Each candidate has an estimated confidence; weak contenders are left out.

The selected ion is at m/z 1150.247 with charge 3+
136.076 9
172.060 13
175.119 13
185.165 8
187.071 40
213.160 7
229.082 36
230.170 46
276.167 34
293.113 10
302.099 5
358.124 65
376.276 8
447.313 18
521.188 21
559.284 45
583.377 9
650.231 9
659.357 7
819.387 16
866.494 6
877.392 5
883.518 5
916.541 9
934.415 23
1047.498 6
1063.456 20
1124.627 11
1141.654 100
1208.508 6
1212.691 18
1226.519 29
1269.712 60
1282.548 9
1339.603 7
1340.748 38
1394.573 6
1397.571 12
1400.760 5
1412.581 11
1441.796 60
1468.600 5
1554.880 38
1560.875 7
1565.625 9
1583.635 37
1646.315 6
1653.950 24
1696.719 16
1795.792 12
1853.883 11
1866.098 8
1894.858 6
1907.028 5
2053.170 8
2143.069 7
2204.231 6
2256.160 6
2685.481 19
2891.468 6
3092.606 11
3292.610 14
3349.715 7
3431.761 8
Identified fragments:
175.119,y1 +R
276.167,y2 +T
559.284,y5 +PGE
916.541,y6 +K[+229.1629]
1141.654,y8 +PQ
1212.691,y9 +A
1269.712,y10 +G
1340.748,y11 +A
1441.796,y12 +T
1554.880,y13 +I
1653.950,y14 +V
1866.098,y16 +LV
1282.548,b8
1397.571,b9 +D
1468.600,b10 +A
1583.635,b11 +D
1696.719,b12 +L
1795.792,b13 +V
1894.858,b14 +V
1124.627,y8-NH3
1565.625,b11-H2O
185.165,int. LV-CO
187.071,int. GE
213.160,int. LV
293.113,int. EY
302.099,int. DAD
583.377,int. PQK[+229.1629]
866.494,int. PQK[+229.1629]PGE
136.076,Imm-Y
230.170,intact tag
ID: [+229.1629]-AGEYEDC[+57.0215]K[+100.0160]DADLVVITAGAPQK[+229.1629]PGETR (prob. 90%)
Elemental formula: C142[13C]8H240N36[15N]2O52S; Monoisotopic mass: 3447.7234 Da; Intensity explained: 62%; Cleavages seen: 16 of 26; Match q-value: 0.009; Protein match: L-lactate dehydrogenase 2 (ldh2, P65258); Position in protein: 65-91; Protein's organism: Staphylococcus aureus; Residues whose order the peaks leave open: A1-K8, P20-Q21, P23-E25

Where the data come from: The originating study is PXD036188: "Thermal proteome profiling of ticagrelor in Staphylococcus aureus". The sample comes from Staphylococcus aureus. The peptides come from proteins digested with trypsin. Data acquired on Q Exactive.